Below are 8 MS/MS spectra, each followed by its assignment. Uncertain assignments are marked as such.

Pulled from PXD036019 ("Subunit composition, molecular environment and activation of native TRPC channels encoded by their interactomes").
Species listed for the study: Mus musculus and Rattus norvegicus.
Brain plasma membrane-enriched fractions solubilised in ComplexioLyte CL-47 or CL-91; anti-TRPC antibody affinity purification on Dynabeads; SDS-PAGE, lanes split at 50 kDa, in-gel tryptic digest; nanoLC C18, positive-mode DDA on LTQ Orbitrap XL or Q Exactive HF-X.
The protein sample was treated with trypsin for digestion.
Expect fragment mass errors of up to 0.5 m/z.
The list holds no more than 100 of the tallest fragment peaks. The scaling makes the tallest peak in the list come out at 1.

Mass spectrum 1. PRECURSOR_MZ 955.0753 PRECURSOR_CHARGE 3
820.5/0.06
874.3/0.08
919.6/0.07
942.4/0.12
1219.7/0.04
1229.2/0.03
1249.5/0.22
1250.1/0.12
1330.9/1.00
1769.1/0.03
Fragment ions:
- 820.5: b16++
- 1250.1: b23++
- 1330.9: b24++ or y24++
Likeliest peptide: SDISGSC(+57.02)GITPTGYKDC(+57.02)APNDRM(+15.99)C(+57.02)GK - 0.60

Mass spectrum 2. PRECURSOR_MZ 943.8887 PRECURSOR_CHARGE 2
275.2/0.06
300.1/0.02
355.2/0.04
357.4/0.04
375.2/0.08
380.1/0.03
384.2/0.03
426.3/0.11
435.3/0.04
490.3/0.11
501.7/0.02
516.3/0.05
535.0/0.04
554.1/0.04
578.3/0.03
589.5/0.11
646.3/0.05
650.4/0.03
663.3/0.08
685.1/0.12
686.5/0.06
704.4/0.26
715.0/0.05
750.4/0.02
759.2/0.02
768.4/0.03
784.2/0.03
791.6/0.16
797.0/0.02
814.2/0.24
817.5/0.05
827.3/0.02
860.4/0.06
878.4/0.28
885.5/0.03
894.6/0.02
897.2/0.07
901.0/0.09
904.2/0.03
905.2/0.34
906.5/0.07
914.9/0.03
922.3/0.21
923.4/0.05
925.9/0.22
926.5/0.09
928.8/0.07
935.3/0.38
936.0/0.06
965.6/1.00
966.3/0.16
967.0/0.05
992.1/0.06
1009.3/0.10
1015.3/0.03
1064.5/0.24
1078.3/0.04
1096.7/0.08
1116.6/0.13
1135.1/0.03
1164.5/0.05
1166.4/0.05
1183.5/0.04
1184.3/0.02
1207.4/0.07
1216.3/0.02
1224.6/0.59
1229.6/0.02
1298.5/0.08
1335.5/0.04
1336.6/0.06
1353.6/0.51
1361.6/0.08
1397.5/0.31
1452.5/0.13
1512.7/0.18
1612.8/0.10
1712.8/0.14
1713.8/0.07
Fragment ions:
- 275.2: b2
- 375.2: y3
- 490.3: y4
- 516.3: b4-H2O
- 589.5: y5
- 646.3: b5-NH3
- 663.3: b5
- 704.4: y6
- 791.6: y7
- 860.4: y8-H2O
- 878.4: y8
- 905.2: b7-NH3
- 922.3: b7
- 923.4: b7 iso1
- 935.3: prec-H2O++
- 965.6: y9
- 1009.3: b8
- 1064.5: y10
- 1166.4: b10-NH3
- 1183.5: b10
- 1224.6: y11
- 1298.5: b11
- 1336.6: y12-NH3
- 1353.6: y12
- 1397.5: b12
- 1512.7: b13
- 1612.8: y14
- 1712.8: b15
- 1713.8: b15 iso1
Likeliest peptide: C(+57.02)NC(+57.02)VEC(+57.02)VSSSDVDSLR - 0.99

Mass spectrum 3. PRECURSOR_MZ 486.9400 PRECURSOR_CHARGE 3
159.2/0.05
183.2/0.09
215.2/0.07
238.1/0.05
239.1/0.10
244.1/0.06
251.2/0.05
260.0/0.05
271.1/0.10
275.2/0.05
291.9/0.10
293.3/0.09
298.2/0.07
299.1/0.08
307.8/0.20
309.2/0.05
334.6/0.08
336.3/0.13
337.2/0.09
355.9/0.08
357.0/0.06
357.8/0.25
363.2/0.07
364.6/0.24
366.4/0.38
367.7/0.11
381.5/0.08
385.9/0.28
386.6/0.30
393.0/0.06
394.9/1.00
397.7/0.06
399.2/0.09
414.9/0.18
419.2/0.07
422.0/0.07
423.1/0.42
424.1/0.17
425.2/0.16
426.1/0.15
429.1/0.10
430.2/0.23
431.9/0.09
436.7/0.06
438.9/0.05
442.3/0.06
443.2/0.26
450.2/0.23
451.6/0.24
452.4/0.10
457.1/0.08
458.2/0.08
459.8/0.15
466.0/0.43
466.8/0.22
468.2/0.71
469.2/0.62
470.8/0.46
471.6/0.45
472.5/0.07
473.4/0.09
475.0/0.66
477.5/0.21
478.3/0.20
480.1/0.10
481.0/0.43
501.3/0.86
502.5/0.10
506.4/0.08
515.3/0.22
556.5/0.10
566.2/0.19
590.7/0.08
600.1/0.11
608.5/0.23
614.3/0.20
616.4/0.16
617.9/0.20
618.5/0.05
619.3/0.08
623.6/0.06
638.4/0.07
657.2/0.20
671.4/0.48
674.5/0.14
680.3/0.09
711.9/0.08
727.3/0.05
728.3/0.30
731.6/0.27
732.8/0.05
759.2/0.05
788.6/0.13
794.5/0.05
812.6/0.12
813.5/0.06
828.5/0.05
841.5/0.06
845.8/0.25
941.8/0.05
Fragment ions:
- 244.1: y2
- 298.2: y3-NH3
- 307.8: y6++
- 336.3: y7++
- 363.2: a3
- 364.6: y8++
- 366.4: b6++
- 394.9: b7++
- 423.1: b8++
- 430.2: y4
- 470.8: b9-H2O++
- 478.3: y10++
- 480.1: b9++
- 481.0: prec-H2O+++
- 501.3: y5
- 502.5: y5 iso1
- 515.3: b10++
- 608.5: b12++
- 614.3: y6
- 618.5: b5
- 657.2: b13++
- 671.4: y7
- 728.3: y8
- 731.6: b6
- 788.6: b7
- 841.5: y9
Likeliest peptide: RFSLNLGGIADAPK - 0.99

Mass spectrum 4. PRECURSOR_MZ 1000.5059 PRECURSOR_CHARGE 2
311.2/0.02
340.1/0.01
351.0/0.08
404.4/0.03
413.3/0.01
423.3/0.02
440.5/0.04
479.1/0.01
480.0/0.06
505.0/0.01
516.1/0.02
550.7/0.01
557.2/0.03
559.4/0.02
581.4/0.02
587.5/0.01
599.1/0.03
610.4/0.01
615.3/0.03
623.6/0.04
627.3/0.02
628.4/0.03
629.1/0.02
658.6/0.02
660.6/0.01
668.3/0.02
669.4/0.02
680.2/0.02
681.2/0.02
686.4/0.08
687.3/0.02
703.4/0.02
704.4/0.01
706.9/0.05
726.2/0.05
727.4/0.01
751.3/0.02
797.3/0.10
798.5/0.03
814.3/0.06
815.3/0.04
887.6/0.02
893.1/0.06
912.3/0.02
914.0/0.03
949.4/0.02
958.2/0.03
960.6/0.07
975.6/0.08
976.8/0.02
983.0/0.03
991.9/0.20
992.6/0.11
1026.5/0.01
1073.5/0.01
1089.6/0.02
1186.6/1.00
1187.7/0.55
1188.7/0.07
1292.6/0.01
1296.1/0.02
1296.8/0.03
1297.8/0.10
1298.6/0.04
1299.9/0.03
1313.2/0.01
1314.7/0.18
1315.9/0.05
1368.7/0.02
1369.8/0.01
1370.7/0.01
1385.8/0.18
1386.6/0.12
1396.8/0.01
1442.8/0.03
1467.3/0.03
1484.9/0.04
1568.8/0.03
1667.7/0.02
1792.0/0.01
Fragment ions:
- 559.4: y5
- 615.3: b5
- 668.3: b6-H2O
- 686.4: b6
- 687.3: b6 iso1
- 797.3: b7-NH3
- 814.3: b7
- 815.3: b7 iso1
- 975.6: y8
- 1186.6: y10
- 1187.7: y10 iso1
- 1314.7: y11
- 1315.9: y11 iso1
- 1368.7: y12-NH3
- 1369.8: y12-NH3 iso1
- 1385.8: y12
- 1386.6: y12 iso1
- 1484.9: y13
Likeliest peptide: (-17.03)-QKEFVAQPNC(+57.02)QQLLASR - 0.99

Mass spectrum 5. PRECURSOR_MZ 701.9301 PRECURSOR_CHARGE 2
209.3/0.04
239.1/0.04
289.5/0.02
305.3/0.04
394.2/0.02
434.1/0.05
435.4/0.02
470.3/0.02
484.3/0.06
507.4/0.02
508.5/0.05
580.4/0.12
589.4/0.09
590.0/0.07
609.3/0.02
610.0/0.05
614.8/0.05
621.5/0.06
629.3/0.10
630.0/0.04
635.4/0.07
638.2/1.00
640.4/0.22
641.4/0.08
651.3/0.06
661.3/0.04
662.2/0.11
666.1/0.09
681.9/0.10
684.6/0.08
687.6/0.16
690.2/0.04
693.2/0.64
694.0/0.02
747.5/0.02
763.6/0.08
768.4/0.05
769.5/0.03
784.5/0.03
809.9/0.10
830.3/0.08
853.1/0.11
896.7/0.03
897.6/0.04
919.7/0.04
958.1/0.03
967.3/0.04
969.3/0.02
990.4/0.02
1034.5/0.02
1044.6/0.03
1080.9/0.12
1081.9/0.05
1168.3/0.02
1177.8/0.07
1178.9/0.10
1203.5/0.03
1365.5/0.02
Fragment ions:
- 209.3: b2-NH3
- 305.3: b3-H2O
- 484.3: y9++
- 507.4: b5
- 580.4: y11-H2O++
- 589.4: y11++
- 635.4: b6
- 638.2: y12++
- 640.4: y6
- 641.4: y6 iso1
- 693.2: prec-H2O++
- 763.6: b7
- 768.4: y7
- 769.5: y7 iso1
- 896.7: y8
- 919.7: a9
- 1080.9: y10
- 1081.9: y10 iso1
- 1177.8: y11
Likeliest peptide: KPPLAQKPSIAPR - 0.99

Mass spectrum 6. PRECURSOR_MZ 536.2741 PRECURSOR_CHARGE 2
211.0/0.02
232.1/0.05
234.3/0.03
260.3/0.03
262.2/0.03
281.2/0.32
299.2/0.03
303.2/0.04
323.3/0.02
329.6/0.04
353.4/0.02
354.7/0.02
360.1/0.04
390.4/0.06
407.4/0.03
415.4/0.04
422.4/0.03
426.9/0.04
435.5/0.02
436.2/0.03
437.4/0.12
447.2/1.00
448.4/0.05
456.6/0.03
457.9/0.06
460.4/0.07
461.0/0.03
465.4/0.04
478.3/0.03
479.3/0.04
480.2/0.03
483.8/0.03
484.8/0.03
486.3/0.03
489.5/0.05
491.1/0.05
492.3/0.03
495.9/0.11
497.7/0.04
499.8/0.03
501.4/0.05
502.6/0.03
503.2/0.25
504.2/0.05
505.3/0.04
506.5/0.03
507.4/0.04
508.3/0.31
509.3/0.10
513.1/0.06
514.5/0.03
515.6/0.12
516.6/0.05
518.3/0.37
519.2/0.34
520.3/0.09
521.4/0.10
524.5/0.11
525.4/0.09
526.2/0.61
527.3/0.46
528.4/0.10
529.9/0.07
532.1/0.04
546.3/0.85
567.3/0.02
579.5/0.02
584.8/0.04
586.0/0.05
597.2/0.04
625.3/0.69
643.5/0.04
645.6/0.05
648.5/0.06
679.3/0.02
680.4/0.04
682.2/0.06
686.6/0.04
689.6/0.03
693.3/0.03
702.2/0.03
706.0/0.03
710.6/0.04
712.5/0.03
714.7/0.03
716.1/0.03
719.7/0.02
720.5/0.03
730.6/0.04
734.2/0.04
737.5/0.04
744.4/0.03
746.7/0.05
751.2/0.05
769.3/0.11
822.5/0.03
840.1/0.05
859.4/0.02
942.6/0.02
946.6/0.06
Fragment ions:
- 232.1: y2
- 303.2: y3
- 447.2: y5
- 448.4: y5 iso1
- 508.3: b5-H2O
- 509.3: b5-H2O iso1
- 526.2: b5
- 546.3: y6
- 625.3: b6
- 682.2: b7
- 769.3: b8
Likeliest peptide: (-17.03)-QDVTVVGSAGR - 0.99

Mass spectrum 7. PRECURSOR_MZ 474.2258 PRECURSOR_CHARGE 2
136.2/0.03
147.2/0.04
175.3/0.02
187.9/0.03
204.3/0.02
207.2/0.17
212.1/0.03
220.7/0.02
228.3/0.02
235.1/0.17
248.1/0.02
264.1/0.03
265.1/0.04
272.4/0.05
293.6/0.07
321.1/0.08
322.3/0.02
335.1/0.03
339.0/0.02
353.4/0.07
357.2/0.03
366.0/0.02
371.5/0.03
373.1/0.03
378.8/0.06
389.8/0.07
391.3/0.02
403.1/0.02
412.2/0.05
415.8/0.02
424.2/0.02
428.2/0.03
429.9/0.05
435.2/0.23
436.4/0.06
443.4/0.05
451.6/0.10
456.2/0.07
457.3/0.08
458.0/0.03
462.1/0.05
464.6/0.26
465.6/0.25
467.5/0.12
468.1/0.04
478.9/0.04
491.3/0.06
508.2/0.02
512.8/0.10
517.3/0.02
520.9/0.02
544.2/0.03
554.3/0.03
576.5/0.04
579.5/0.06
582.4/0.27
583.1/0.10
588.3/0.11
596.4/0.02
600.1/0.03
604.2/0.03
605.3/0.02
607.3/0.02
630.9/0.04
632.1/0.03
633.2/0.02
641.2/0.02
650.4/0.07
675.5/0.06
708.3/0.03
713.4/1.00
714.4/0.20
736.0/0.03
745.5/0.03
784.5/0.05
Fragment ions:
- 207.2: a2
- 235.1: b2
- 435.2: y3
- 436.4: y3 iso1
- 582.4: y4
- 713.4: y5
- 714.4: y5 iso1
- 784.5: y6
Likeliest peptide: YAMFYPR - 0.99

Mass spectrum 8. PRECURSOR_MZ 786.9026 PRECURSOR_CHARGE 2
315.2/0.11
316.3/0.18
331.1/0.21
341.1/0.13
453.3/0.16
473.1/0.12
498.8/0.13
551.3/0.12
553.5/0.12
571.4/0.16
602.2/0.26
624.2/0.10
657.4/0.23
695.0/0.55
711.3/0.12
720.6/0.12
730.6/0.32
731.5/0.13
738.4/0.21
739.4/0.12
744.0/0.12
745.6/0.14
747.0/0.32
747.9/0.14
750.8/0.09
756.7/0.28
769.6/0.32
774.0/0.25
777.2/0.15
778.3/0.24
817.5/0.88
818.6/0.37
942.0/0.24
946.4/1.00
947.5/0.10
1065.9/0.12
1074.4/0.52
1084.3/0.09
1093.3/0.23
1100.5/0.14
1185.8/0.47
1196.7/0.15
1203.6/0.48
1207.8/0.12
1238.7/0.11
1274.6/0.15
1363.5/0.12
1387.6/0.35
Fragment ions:
- 473.1: y4
- 602.2: y5
- 730.6: y6
- 731.5: y6 iso1
- 738.4: b7-H2O
- 739.4: b7-H2O iso1
- 817.5: y7
- 818.6: y7 iso1
- 946.4: y8
- 947.5: y8 iso1
- 1074.4: y9
- 1100.5: b10
- 1203.6: y10
- 1274.6: y11
- 1387.6: y12
Likeliest peptide: GQLAEKESQEQGLR - 0.99